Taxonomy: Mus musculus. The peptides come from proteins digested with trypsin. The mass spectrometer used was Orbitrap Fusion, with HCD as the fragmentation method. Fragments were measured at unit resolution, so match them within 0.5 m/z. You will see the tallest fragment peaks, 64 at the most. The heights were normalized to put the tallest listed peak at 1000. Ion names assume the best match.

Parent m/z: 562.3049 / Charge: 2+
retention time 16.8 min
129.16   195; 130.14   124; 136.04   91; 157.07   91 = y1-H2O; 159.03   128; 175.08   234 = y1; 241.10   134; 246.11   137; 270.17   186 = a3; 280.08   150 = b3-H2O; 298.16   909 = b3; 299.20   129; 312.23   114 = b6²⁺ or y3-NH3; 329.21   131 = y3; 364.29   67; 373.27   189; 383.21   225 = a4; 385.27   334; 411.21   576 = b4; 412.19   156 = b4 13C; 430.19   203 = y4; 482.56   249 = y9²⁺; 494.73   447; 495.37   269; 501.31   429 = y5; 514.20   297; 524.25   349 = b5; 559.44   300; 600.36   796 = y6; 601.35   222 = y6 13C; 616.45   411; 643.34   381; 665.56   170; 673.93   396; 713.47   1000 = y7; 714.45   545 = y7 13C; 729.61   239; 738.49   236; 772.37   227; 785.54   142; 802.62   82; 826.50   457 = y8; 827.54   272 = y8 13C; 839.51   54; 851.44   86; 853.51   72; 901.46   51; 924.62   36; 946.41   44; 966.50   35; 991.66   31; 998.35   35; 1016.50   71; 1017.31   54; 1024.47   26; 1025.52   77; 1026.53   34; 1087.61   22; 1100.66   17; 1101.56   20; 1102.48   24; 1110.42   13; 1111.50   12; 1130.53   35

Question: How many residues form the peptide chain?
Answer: 11 residues long.

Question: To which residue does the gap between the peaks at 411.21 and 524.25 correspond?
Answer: The interval measures 113.04 and matches leucine or isoleucine (L/I), residue mass 113.08.

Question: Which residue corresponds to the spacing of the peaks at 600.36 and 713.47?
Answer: The observed gap, 113.11, agrees with the residue mass of leucine or isoleucine (L/I), 113.08.

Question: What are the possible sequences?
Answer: {"GCHLLVATPGR": "secure, 99%"}

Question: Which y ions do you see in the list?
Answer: y1, y3, y4, y5, y6, y7, y8 and y9.

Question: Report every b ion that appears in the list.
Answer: b3, b4 and b5.

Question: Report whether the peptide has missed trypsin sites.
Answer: No site was missed.

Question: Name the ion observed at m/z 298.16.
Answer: The ion b3 gives the peak at m/z 298.16; it corresponds to the first 3 residues (GCH), charge 1+.